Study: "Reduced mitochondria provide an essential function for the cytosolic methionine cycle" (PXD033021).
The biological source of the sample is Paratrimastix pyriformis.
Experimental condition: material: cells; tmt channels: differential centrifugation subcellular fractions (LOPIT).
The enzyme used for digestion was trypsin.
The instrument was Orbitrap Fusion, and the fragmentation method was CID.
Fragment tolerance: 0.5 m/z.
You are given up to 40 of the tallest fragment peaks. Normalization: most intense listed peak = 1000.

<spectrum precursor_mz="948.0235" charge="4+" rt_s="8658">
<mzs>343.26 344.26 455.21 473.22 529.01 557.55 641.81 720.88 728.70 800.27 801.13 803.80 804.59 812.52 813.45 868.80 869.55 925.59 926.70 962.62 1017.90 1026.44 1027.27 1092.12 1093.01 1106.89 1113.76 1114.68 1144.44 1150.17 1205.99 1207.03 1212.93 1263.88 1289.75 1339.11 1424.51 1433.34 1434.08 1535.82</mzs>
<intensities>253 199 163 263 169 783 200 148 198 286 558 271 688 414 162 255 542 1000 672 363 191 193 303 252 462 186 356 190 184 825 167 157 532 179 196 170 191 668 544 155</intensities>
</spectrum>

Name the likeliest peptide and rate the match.
[+229.1629]-LPTISALPLEDNLMEWHC[+57.0215]NLVGPEK[+229.1629]PK[+229.1629], probability 99%

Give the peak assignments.
| m/z | ion |
|---|---|
| 343.26 | b1 |
| 473.22 | y2 |
| 529.01 | y5²⁺ |
| 557.55 | y6²⁺ |
| 728.70 | y14³⁺ |
| 812.52 | b6 |
| 813.45 | b6 isotope |
| 869.55 | b14²⁺ |
| 925.59 | b7 |
| 926.70 | b7 isotope |
| 1026.44 | y13²⁺ |
| 1027.27 | b16²⁺ |
| 1092.12 | y14²⁺ |
| 1113.76 | y6 |
| 1114.68 | y6 isotope |
| 1205.99 | y16²⁺ |
| 1212.93 | y7 |
| 1339.11 | b21²⁺ |

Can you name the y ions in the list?
y2, y5, y6, y7, y13, y14 and y16.

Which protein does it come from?
Ubiquitinconjugating enzyme subfamily protein (PAPYR_6789, A0ABQ8UK41), residues 36 to 62.

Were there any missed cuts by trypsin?
There are none.

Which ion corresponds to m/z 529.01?
The m/z 529.01 peak is y5²⁺, meaning the last 5 residues (PEKPK), charge 2+.